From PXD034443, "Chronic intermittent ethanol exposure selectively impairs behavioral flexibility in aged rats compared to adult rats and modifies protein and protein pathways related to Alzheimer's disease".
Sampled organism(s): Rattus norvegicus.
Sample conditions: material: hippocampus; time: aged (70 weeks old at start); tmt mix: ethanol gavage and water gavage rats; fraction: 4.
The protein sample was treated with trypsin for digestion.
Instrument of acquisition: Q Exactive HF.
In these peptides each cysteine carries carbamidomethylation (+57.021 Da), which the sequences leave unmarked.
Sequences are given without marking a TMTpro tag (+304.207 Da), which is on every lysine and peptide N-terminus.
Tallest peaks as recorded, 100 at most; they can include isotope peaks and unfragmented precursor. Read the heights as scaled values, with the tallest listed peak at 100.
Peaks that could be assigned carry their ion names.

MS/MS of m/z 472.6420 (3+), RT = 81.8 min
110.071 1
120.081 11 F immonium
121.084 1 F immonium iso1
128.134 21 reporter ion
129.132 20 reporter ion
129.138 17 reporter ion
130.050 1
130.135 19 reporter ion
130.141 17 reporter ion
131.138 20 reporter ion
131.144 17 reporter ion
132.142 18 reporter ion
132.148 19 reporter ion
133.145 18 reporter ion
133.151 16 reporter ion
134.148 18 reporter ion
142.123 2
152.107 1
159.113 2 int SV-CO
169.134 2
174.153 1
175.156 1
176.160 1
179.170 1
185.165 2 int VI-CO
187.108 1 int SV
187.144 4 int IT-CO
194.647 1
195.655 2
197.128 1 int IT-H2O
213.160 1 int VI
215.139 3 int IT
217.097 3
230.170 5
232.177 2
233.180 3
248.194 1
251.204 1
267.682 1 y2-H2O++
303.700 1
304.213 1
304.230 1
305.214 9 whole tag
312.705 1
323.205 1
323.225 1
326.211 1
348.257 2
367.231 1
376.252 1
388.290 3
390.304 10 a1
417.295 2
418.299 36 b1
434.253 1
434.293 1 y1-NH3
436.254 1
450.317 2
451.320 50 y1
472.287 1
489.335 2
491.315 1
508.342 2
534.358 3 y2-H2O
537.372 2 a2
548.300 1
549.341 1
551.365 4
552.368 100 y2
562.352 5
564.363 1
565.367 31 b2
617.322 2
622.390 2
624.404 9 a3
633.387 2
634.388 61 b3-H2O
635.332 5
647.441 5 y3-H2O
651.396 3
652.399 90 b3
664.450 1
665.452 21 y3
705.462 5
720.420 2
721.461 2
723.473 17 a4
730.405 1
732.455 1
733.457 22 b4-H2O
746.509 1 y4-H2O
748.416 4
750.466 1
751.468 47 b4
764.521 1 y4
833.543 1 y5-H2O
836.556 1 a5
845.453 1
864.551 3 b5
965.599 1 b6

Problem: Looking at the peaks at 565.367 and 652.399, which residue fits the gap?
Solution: A gap of 87.032 fits serine (S), residue mass 87.032.

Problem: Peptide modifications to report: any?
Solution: None.

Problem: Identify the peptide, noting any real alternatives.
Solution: IFSVITK - very strong

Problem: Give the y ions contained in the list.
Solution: y1, y2, y3 and y4.

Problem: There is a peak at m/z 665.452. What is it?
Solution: The ion observed at m/z 665.452 is y3. It represents the last 3 residues (ITK), charge 1+.

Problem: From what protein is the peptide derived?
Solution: Ras GTPase-activating protein 3 (Rasa3, Q9QYJ2), residues 437 to 443.